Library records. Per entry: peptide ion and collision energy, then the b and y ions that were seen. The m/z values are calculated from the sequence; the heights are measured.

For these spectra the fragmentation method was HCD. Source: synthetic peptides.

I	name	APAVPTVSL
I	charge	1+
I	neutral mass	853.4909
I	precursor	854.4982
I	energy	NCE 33
{132.102, 6} "y_1" / {169.097, 185} "b_2" / {219.134, 97} "y_2" / {240.134, 580} "b_3" / {318.202, 115} "y_3" / {339.203, 371} "b_4" / {419.250, 32} "y_4" / {436.255, 27} "b_5"
{516.303, 1000} "y_5" / {537.303, 96} "b_6" / {615.371, 60} "y_6" / {636.372, 89} "b_7" / {723.404, 23} "b_8" / {783.461, 17} "y_8"

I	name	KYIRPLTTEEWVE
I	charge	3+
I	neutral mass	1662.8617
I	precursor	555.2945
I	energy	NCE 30
{148.060, 1000} "y_1" / {247.129, 195} "y_2" / {551.816, 135} "b_9++" / {561.351, 29} "b_4" / {616.338, 757} "b_10++" / {686.859, 71} "y_11++" / {709.377, 602} "b_11++" / {758.912, 217} "b_12++"
{768.391, 30} "y_12++" / {872.535, 24} "b_7" / {1102.625, 37} "b_9" / {1231.668, 221} "b_10"

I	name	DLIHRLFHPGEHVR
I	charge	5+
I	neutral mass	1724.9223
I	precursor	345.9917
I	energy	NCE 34
{175.119, 393} "y_1" / {206.127, 189} "y_3++" / {229.118, 65} "b_2" / {232.126, 286} "y_6+++" / {270.648, 18} "y_4++" / {274.187, 345} "y_2" / {277.812, 18} "y_7+++" / {299.159, 223} "y_5++"
{318.185, 31} "b_5++" / {347.685, 1000} "y_6++" / {374.727, 8} "b_6++" / {411.246, 294} "y_3" / {416.215, 31} "y_7++" / {416.563, 32} "y_10+++" / {462.250, 202} "y_11+++" / {499.944, 13} "y_12+++"
{540.289, 145} "y_4" / {546.291, 7} "y_9++" / {597.310, 632} "y_5" / {635.362, 26} "b_5" / {694.363, 296} "y_6" / {748.446, 7} "b_6" / {895.515, 9} "b_7"

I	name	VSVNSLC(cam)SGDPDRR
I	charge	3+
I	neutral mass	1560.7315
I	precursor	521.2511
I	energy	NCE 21
{166.114, 59} "y_2++" / {175.119, 4} "y_1" / {187.108, 350} "b_2" / {272.154, 79} "y_4++" / {286.176, 23} "b_3" / {329.667, 2} "y_5++" / {331.220, 33} "y_2" / {358.178, 8} "y_6++"
{400.219, 37} "b_4" / {401.694, 14} "y_7++" / {481.709, 90} "y_8++" / {487.251, 11} "b_5" / {538.251, 135} "y_9++" / {543.300, 60} "y_4" / {581.767, 262} "y_10++" / {600.335, 4} "b_6"
{638.789, 850} "y_11++" / {688.323, 1000} "y_12++" / {731.839, 894} "y_13++" / {1019.446, 12} "b_10" / {1231.526, 6} "b_12"

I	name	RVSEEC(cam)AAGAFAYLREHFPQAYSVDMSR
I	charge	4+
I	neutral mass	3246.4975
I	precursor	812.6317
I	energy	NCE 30
{175.119, 137} "y_1" / {301.151, 45} "b_5++" / {393.191, 331} "y_3" / {416.685, 122} "b_7++" / {452.203, 123} "b_8++" / {472.251, 39} "b_4" / {480.714, 233} "b_9++" / {508.218, 105} "y_4"
{516.232, 110} "b_10++" / {577.269, 1000} "y_10++" / {601.294, 100} "b_5" / {607.287, 125} "y_5" / {649.976, 182} "b_17+++" / {650.803, 223} "y_11++" / {666.988, 48} "y_16+++" / {694.319, 331} "y_6"
{698.999, 163} "b_18+++" / {761.325, 85} "b_6" / {774.036, 342} "b_20+++" / {782.376, 94} "y_20+++" / {797.715, 252} "b_21+++" / {806.055, 55} "y_21+++" / {832.362, 171} "b_7" / {841.409, 76} "b_15++"
{857.382, 387} "y_7" / {861.904, 57} "y_14++" / {903.399, 82} "b_8" / {905.931, 154} "b_16++" / {918.446, 108} "y_15++" / {928.419, 404} "y_8" / {960.420, 212} "b_9" / {974.460, 354} "b_17++"
{999.978, 146} "y_16++" / {1031.458, 252} "b_10" / {1035.497, 346} "y_17++" / {1047.994, 774} "b_18++" / {1109.031, 187} "y_18++" / {1153.531, 287} "y_10" / {1173.060, 114} "y_20++" / {1208.579, 84} "y_21++"

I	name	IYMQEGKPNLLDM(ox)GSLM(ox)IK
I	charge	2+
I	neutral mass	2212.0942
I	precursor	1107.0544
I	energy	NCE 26
{277.155, 149} "b_2" / {407.232, 124} "y_3" / {536.254, 108} "b_4" / {664.370, 91} "y_6" / {665.296, 347} "b_5" / {722.318, 132} "b_6" / {811.405, 486} "y_7" / {839.431, 106} "y_15++"
{850.413, 641} "b_7" / {926.432, 144} "y_8" / {968.981, 352} "y_17++" / {977.460, 122} "b_17++" / {1061.508, 108} "b_9" / {1287.677, 94} "b_11" / {1363.696, 1000} "y_12" / {1402.703, 322} "b_12"
{1548.812, 92} "y_14"

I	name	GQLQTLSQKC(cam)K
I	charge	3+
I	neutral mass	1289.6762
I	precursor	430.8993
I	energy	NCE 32
{147.113, 127} "y_1" / {186.087, 870} "b_2" / {218.123, 10} "y_3++" / {299.171, 91} "b_3" / {307.143, 419} "y_2" / {325.668, 245} "y_5++" / {382.210, 137} "y_6++" / {427.230, 27} "b_4"
{432.734, 294} "y_7++" / {435.238, 310} "y_3" / {496.763, 161} "y_8++" / {528.278, 14} "b_5" / {553.305, 307} "y_9++" / {563.297, 161} "y_4" / {650.329, 1000} "y_5" / {763.413, 359} "y_6"
{864.461, 799} "y_7" / {992.519, 32} "y_8"

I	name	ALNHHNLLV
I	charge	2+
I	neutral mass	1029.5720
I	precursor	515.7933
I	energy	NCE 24
{118.086, 24} "y_1" / {185.128, 21} "b_2" / {231.170, 137} "y_2" / {299.171, 10} "b_3" / {344.170, 110} "b_6++" / {344.254, 8} "y_3" / {400.712, 1000} "b_7++" / {423.733, 22} "y_7++"
{436.230, 12} "b_4" / {457.254, 776} "b_8++" / {573.289, 29} "b_5" / {595.356, 12} "y_5" / {687.332, 62} "b_6" / {732.415, 13} "y_6" / {800.416, 224} "b_7" / {846.458, 38} "y_7"
{913.500, 32} "b_8"